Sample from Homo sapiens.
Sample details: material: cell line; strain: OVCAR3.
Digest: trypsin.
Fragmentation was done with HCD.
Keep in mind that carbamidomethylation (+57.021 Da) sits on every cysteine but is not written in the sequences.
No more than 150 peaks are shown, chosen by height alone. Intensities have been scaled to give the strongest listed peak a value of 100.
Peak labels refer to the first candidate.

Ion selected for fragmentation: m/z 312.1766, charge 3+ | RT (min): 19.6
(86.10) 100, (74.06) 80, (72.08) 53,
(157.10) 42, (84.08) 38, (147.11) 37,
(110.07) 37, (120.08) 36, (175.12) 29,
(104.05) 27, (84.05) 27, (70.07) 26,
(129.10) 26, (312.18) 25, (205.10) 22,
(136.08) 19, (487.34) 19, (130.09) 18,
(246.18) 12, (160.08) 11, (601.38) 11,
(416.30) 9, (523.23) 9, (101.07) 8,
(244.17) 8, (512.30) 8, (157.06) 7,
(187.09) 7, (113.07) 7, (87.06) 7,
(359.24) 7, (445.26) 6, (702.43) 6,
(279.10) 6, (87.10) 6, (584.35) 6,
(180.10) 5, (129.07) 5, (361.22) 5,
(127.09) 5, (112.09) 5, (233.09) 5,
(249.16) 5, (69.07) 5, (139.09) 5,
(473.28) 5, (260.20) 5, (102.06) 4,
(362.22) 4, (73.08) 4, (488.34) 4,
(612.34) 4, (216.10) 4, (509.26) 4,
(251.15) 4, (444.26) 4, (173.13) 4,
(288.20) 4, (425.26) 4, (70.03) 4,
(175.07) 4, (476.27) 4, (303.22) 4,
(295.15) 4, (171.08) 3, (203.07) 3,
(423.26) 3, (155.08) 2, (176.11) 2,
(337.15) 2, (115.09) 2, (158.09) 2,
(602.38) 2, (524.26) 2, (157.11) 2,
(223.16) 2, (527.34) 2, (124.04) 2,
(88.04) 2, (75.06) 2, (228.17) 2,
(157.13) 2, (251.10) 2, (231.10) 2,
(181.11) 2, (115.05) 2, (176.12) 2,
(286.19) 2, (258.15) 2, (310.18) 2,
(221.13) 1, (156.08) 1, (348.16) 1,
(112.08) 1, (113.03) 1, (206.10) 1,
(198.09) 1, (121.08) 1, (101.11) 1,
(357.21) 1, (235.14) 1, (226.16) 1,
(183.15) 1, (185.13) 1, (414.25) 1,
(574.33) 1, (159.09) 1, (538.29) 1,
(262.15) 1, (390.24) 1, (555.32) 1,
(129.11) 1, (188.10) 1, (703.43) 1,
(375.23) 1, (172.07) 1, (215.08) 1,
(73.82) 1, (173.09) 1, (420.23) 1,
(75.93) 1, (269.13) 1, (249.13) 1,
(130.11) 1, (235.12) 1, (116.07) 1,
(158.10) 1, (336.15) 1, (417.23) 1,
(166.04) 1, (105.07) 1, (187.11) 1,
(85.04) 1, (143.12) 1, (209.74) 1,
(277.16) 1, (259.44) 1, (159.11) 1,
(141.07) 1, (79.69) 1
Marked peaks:
y1^2	74.06
Imm-K-17	84.08
Imm-L/I	86.10
Imm-N	87.06
Imm-L/I+i	87.10
Imm-K	101.11
Imm-M	104.05
Imm-R-17	112.09
y1-18	129.10
Imm-R	129.11
y1-17	130.09
y1-18+i	130.11
y1	147.11
a2	205.10
a2+i	206.10
b2-18	215.08
b2	233.09
y2-17	286.19
y2	303.22
prec^3	312.18
y3	416.30
y7^2	417.23
y4	487.34
y4+i	488.34
y5-17	584.35
y5	601.38
y5+i	602.38
y6	702.43
y6+i	703.43
Best candidate: TMTNALRK [confident]
PTMs: none | Molecular formula: C38H71N13O12S | Precursor mass error: +1.5 ppm | Bonds covered: 7 of 7 | Neutral mass: 933.508 Da | Stretches of unproven order: none